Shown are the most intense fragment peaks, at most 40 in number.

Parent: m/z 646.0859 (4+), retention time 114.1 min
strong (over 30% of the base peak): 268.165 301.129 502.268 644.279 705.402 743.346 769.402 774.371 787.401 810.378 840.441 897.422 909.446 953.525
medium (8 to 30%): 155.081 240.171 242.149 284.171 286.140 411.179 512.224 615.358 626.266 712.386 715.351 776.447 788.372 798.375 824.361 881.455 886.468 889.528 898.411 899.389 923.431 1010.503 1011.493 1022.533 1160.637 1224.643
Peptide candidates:
  HYQTNVPGIYAIGDVIAGPM[Oxidation]LAHK, probability 90%
PTMs: oxidation on M20
Calculated mass: 2580.3159 Da
Error: -0.5 ppm
Intensity explained: 66%
Cleavages seen: 11 of 23
Protein: Dihydrolipoyl dehydrogenase (B9G79_05640, A0A1Z3N6K9)
Protein positions: 303-326
Protein's organism: Bdellovibrio bacteriovorus
Neutral mass: 2580.314 Da
Ions assigned: 155.081 [int(PG)]; 242.149 [int(AIG)]; 268.165 [int(PGI)]; 284.171 [y2]; 286.140 [int(IGD)]; 301.129 [b2]; 411.179 [b3-H2O]; 502.268 [int(PGIYA)]; 512.224 [b4-H2O]; 626.266 [b5-H2O]; 644.279 [b5]; 705.402 [y7-CH4SO]; 712.386 [y6]; 715.351 [a6]; 743.346 [b6]; 769.402 [y7]; 776.447 [y8-CH4SO]; 840.441 [y8]; 889.528 [y9-CH4SO]; 897.422 [b8]; 953.525 [y9]; 1010.503 [b9]; 1160.637 [y12-CH4SO]; 1224.643 [y12]

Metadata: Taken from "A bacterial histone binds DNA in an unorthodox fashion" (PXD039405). Sample conditions: organism: Bdellovibrio bacteriovorus; material: cells; extract: whole cell extract; method: Q Exactive, HCD, 120 min gradient. The proteins underwent trypsin digestion. Fragmentation mode: HCD.